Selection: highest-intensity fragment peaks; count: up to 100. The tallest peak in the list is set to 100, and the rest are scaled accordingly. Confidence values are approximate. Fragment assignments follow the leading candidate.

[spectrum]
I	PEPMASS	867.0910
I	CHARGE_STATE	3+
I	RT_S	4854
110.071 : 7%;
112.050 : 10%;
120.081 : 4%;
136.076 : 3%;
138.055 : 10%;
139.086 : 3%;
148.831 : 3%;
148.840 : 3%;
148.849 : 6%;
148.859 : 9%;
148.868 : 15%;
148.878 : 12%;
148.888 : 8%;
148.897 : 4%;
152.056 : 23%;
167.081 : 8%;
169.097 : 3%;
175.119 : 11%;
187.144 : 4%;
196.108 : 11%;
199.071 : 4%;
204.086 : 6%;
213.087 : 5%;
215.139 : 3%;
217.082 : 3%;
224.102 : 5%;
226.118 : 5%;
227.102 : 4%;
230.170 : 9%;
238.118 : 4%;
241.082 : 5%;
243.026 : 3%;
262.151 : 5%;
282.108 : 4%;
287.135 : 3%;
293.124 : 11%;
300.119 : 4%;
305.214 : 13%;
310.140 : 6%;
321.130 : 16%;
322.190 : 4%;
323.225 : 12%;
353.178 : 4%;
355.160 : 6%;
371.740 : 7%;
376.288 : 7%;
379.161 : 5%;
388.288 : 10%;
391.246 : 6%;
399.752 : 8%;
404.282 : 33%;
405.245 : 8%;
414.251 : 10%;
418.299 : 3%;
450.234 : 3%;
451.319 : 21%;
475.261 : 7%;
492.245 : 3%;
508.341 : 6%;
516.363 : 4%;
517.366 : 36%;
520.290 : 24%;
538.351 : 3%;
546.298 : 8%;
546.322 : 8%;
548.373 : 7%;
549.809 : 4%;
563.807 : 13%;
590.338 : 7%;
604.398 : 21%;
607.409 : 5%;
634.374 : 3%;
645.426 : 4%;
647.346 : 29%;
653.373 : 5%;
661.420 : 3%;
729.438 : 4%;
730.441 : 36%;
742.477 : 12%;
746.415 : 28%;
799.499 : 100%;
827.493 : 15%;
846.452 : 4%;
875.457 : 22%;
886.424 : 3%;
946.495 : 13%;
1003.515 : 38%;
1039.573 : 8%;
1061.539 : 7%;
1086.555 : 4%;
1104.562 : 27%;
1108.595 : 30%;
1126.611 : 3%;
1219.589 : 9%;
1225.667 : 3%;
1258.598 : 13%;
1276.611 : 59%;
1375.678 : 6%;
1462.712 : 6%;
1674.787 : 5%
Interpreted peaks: y1 +R (175.12), y2 +S (262.15), y4 +NV (475.26), y5 +A (546.30), y6 +T (647.35), y7 +V (746.42), y8 +E (875.46), y9 +A (946.50), y10 +G (1003.52), y11 +T (1104.56), y12 +D (1219.59), y13 +G (1276.61), y14 +V (1375.68), y15 +S (1462.71), y17 +PD (1674.79), y18++ +P (886.42), b1 +[TMTpro]-V (404.28), b2 +I (517.37), b3 +S (604.40), b4 +G (661.42), y11-H2O (1086.56), y13-H2O (1258.60), b5-H3PO4 (730.44), b6-H3PO4 (827.49), b8-H3PO4 (1039.57), b9-H3PO4 (1126.61), b10-H3PO4 (1225.67), a1 (376.29), internal DT-H2O (199.07), internal PD (213.09), internal DT (217.08), internal PDS-H2O (282.11), internal TAN (287.14), internal PDS (300.12), internal PPD (310.14), tag ion (305.21)
Peptide candidates:
1. [TMTpro]-VISGS[Phospho]PPDSVGDTGAEVTANVSR [99%]
Modified residues: a TMTpro tag on the N-terminus and phosphorylation on S5
Theoretical neutral mass: 2598.2499 Da
Backbone bonds with an ion: 20 of 22
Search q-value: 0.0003
Source protein: Synemin (Synm, Q70IV5)
Residues: 1367-1389
Residues whose order the peaks leave open: P7-D8, N20-V21

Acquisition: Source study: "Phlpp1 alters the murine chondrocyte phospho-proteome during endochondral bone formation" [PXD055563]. The sample derives from Mus musculus. Conditions of this sample: material: chondrocytes; extract: phosphopeptide enriched (Fe-NTA); fraction: 02. Protease for the digest: trypsin. MS used: Orbitrap Fusion Lumos.